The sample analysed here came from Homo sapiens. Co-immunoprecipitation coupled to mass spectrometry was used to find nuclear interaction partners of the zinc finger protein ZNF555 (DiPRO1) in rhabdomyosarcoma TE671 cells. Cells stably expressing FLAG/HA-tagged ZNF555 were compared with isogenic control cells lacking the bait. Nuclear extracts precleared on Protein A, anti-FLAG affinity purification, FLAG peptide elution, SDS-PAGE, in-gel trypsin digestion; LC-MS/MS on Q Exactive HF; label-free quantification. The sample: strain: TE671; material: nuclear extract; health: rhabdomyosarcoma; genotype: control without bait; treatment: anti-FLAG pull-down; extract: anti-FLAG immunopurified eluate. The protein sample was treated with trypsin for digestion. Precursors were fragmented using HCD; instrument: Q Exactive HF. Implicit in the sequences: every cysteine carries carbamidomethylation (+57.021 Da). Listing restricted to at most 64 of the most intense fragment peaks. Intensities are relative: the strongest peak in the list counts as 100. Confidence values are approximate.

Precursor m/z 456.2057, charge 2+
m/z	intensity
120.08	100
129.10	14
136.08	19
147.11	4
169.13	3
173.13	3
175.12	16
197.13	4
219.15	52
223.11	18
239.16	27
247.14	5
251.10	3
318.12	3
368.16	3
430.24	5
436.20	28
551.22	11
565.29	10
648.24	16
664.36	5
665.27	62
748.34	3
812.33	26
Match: VFNDTCR
Confidence in the match: 0.99
Lower-ranked matches: none
Modifications: only the fixed ones; Chemical formula: C37H58N12O13S; Calculated mass: 910.3967 Da; Error: +0.2 ppm; Share of listed intensity explained: 73%; Bonds covered: 5 of 6; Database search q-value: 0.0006; Protein match: Leucine-rich PPR motif-containing protein, mitochondrial (LRPPRC, P42704); Protein positions: 108-114; Precursor neutral mass: 910.397 Da; Residues the ladder does not order: T5-C6
Explained peaks: 175.12 [y1] | 436.20 [y3] | 551.22 [y4] | 665.27 [y5] | 812.33 [y6] | 247.14 [b2] | 318.12 [y2-NH3] | 648.24 [y5-NH3] | 219.15 [a2] | 120.08 [imm. F]